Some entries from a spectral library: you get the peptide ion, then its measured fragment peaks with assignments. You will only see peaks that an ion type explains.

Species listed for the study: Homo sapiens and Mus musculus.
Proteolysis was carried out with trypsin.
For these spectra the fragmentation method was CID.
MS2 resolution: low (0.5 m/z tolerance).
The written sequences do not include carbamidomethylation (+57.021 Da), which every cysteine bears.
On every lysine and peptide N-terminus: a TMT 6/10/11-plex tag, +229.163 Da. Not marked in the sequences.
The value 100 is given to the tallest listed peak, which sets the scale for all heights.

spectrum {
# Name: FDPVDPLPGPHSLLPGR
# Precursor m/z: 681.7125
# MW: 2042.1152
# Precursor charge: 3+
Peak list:
[329.19,4] y3
[438.91,3] y8++
[442.27,3] y4
[450.77,4] b6++
[492.30,17] b2
[493.31,1] b2 M+1
[506.86,6] y10-H2O++
[515.95,97] y10++
[555.36,2] y5
[589.30,1] b3
[611.90,4] y12-H2O++
[620.98,100] y12++
[642.39,5] y6
[688.44,2] b4
[776.58,12] y15++
[803.38,74] b5
[804.43,14] b5 M+1
[857.95,5] b14++
[876.54,3] y8
[933.43,2] y9
[1013.55,20] b7
[1014.60,5] b7 M+1
[1030.53,19] y10
[1031.55,4] y10 M+1
[1240.75,1] y12
}
Estimated confidence: confident

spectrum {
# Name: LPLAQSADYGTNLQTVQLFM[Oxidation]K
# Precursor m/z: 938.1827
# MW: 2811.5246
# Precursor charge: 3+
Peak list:
[376.37,13] y1
[523.34,18] y2
[553.41,8] b3
[670.35,49] y3
[674.04,9] b11++
[721.86,12] b12-H2O++
[783.52,19] y4
[787.64,100] b13++
[804.43,9] y12-NH3++ or y12-H2O++
[885.66,5] y13-H2O++
[893.10,61] b15-H2O++
[902.26,22] b15++
[911.51,66] y5
[912.52,37] y5 M+1
[1022.09,8] y16-H2O++
[1025.69,16] b8
[1026.56,5] b8 M+1
[1063.36,19] b18-H2O++
[1072.44,80] b18++
[1145.49,16] b19++
[1188.59,19] b9
[1189.76,16] b9 M+1
[1239.68,14] y8
[1245.68,9] b10
[1346.68,10] b11
[1460.91,8] b12
[1573.87,13] b13
}
Estimated confidence: confident

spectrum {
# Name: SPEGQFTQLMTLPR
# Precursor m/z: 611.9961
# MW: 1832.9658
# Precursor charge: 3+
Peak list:
[272.24,29] y2
[317.17,5] b1
[385.26,22] y3
[438.29,15] b6++
[486.24,24] y4
[487.35,3] y4 M+1
[488.82,25] b7++
[552.92,9] b8++
[600.59,14] b9-H2O++ or b4
[617.32,14] y5
[675.03,24] b10++
[710.33,4] b5-H2O
[712.51,3] y6-H2O
[716.46,22] b11-H2O++
[725.42,30] b11++
[728.33,19] b5
[730.43,14] y6
[772.97,100] b12-H2O++
[782.08,8] b12++
[875.54,7] b6
[1104.60,7] b8
}
Estimated confidence: confident

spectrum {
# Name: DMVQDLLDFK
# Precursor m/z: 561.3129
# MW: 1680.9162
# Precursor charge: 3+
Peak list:
[376.27,33] y1
[377.32,2] y1 M+1
[409.79,6] b5++
[457.25,2] b6-H2O++
[466.26,51] b6++
[523.01,100] b7++
[575.23,3] b3
[580.46,10] b8++
[620.34,4] y3-H2O
[638.32,44] y3
[639.35,6] y3 M+1
[653.90,15] b9++
[703.29,3] b4
[733.35,2] y4-H2O
[751.41,7] y4
[752.46,1] y4 M+1
[818.38,12] b5
[931.53,11] b6
[932.69,1] b6 M+1
[1159.56,2] b8
[1160.54,1] b8 M+1
}
Estimated confidence: confident